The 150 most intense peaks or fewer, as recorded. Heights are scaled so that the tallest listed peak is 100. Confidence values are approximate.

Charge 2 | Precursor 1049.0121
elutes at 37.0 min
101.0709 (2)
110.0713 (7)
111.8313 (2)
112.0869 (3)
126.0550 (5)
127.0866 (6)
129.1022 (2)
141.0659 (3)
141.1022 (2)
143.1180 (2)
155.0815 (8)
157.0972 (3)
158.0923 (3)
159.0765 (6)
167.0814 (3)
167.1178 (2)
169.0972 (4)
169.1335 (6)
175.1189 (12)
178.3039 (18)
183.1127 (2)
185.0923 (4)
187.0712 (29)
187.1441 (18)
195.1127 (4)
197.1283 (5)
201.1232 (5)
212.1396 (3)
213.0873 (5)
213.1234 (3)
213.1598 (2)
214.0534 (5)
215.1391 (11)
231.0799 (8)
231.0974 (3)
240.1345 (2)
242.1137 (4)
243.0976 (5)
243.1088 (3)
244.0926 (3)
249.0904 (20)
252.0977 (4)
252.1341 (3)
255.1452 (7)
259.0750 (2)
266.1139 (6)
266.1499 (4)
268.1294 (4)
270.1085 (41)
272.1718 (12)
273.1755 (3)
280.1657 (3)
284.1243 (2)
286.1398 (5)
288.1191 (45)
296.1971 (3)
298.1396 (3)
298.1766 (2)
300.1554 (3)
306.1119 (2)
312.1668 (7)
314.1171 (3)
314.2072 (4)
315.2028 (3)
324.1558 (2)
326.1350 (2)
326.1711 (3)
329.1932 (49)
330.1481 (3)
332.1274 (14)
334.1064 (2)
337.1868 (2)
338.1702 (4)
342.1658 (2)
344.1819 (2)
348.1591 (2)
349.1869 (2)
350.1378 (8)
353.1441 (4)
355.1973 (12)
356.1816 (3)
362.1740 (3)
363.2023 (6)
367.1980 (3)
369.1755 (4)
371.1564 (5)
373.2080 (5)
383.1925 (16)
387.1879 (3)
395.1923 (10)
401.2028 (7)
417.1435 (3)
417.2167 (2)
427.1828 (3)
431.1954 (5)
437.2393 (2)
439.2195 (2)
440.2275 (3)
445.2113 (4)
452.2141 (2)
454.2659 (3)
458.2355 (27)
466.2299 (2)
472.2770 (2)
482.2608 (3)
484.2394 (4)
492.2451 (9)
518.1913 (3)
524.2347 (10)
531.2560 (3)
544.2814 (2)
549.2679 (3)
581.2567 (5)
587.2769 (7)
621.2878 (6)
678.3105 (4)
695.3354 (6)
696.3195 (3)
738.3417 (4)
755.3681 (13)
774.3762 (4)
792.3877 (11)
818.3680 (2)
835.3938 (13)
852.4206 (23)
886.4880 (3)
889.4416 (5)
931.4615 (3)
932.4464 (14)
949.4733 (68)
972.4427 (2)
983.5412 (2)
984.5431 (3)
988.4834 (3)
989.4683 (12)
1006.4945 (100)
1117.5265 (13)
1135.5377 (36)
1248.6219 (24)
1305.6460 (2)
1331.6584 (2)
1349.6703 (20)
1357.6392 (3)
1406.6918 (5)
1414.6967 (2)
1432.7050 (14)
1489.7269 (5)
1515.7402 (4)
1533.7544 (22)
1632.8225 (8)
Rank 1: GETIVTM[+15.9949]TLEGPPPAEEGPR
Assignment confidence: very high
Could also be: none
PTMs: oxidation on M7; Molecular formula: C89H145N23O33S; Calculated monoisotopic mass: 2096.0096 Da; Precursor error: +0.0 ppm; Bond coverage: 15 of 19; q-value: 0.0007; Taxon: Scylla paramamosain; Measured neutral mass: 2096.010 Da
Fragment assignments: Imm-R-NH3 112.0869 | internal GP-CO 127.0866 | internal PA-CO 141.1022 | internal GP 155.0815 | y1-NH3 158.0923 | a2 159.0765 | internal PP-CO 167.1178 | internal PA 169.0972 | y1 175.1189 | internal VT-H2O 183.1127 | b2 187.0712 | internal TI-CO 187.1441 | internal PP 195.1127 | internal TI-H2O 197.1283 | internal VT 201.1232 | internal ET-H2O 213.0873 | internal IV 213.1598 | internal TI 215.1391 | internal TM[+15.9949]-H2O 231.0799 | internal ET 231.0974 | internal TM[+15.9949] 249.0904 | internal GPP 252.1341 | y2-NH3 255.1452 | internal EGP-H2O 266.1139 | internal PPA 266.1499 | b3-H2O 270.1085 | y2 272.1718 | y2 isotope 273.1755 | internal EGP 284.1243 | b3 288.1191 | internal TIV-H2O 296.1971 | internal PAE 298.1396 | internal LEG 300.1554 | y3-NH3 312.1668 | internal TIV 314.2072 | internal ETI-H2O 326.1711 | y3 329.1932 | internal VTM[+15.9949]-H2O 330.1481 | internal TM[+15.9949]T-H2O 332.1274 | internal ETI 344.1819 | internal VTM[+15.9949] 348.1591 | internal GPPP 349.1869 | internal TM[+15.9949]T 350.1378 | internal M[+15.9949]TL 362.1740 | internal PPPA 363.2023 | a4 373.2080 | b4-H2O 383.1925 | internal PPAE 395.1923 | b4 401.2028 | internal PAEE 427.1828 | y4-H2O 440.2275 | y4 458.2355 | b5-H2O 482.2608 | internal PPPAE 492.2451 | internal PPAEE 524.2347 | internal PPAEEG 581.2567 | y5 587.2769 | internal PPPAEE 621.2878 | y7-NH3 738.3417 | y7 755.3681 | y8-NH3 835.3938 | y8 852.4206 | y9-H2O 931.4615 | y9-NH3 932.4464 | y9 949.4733 | y10-H2O 988.4834 | y10-NH3 989.4683 | y10 1006.4945 | y11-H2O 1117.5265 | y11 1135.5377 | y12 1248.6219 | y13-H2O 1331.6584 | y13 1349.6703 | y14-CH4SO 1432.7050 | y15-CH4SO 1533.7544 | y16-CH4SO 1632.8225

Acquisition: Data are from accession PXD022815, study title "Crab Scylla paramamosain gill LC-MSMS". Taxon: Scylla paramamosain. Digestion enzyme: trypsin. Spectra were recorded on Orbitrap Fusion Lumos using HCD fragmentation.